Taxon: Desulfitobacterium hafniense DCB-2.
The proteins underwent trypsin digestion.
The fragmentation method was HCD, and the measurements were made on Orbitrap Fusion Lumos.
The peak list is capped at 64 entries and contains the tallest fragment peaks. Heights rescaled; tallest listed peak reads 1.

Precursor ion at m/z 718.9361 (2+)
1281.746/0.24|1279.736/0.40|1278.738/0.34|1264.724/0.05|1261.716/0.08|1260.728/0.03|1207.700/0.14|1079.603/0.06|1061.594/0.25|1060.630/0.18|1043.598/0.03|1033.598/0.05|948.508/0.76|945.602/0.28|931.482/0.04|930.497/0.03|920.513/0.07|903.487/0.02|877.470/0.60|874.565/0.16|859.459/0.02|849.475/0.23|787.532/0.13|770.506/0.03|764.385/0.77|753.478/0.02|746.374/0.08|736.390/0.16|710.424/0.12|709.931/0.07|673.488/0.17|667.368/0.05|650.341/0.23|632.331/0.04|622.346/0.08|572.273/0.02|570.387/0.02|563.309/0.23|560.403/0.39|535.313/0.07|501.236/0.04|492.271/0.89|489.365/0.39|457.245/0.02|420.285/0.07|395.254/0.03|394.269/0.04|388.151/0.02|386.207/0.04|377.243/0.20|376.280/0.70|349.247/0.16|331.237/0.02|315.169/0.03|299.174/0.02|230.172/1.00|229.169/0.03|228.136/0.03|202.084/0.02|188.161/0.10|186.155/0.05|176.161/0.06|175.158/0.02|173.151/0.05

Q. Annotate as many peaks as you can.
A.
int SN: 202.084
int NL: 228.136
tag ion: 230.172
int NLA: 299.174
int SNL: 315.169
a1: 349.247
y1: 376.280
b1: 377.243
int ASNL: 386.207
int DASN: 388.151
y5++: 394.269
y2: 489.365
b2: 492.271
a3: 535.313
y3: 560.403
b3: 563.309
a4: 622.346
b4-H2O: 632.331
b4: 650.341
y4: 673.488
prec-H2O++: 709.931
prec-NH3++: 710.424
a5: 736.390
b5-H2O: 746.374
b5: 764.385
y5-NH3: 770.506
y5: 787.532
a6: 849.475
b6-H2O: 859.459
y6: 874.565
b6: 877.470
a7: 920.513
b7-H2O: 930.497
b7-NH3: 931.482
y7: 945.602
b7: 948.508
a8: 1033.598
y8-NH3: 1043.598
y8: 1060.630
b8: 1061.594

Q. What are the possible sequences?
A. [TMT6plex]-FDASNLAIK[TMT6plex] - 99%